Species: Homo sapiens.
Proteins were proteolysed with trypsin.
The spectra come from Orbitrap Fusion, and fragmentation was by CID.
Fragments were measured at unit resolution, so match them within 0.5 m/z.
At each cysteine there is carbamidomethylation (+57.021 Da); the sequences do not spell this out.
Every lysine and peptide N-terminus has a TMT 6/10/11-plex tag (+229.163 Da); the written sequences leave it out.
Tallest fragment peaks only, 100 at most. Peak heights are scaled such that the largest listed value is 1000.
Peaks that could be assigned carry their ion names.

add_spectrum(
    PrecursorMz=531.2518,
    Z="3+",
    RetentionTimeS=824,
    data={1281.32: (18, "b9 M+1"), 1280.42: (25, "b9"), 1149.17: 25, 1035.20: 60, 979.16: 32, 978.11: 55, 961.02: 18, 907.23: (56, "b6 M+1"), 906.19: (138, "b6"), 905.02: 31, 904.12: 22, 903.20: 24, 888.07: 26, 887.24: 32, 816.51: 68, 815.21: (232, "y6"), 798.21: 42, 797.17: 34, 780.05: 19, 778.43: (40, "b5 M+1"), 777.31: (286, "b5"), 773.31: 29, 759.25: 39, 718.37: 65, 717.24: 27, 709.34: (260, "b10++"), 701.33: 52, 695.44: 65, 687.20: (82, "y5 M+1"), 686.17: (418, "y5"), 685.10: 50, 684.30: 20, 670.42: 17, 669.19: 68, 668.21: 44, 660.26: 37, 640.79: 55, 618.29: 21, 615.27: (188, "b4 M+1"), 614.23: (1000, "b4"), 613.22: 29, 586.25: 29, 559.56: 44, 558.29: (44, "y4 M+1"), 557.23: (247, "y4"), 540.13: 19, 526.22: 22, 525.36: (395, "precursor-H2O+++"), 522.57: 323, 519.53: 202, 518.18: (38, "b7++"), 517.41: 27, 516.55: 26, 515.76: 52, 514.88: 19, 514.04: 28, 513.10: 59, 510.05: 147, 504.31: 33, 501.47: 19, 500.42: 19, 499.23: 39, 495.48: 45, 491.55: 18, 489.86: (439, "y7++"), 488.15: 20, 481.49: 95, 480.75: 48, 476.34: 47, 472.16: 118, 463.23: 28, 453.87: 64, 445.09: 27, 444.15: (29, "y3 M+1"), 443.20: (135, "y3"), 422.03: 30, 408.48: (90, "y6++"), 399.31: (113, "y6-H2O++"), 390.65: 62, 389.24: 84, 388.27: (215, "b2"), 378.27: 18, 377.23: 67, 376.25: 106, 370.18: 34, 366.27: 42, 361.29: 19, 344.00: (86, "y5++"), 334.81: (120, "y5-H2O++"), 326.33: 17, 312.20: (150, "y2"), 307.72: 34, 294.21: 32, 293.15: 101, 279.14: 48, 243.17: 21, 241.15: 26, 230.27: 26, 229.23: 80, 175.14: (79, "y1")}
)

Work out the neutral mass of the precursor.
1590.734 Da, found by subtracting 1.00728 from the m/z and multiplying the difference by 3.

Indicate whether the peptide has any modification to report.
No.

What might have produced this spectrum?
ASPEYEENMHR (confident)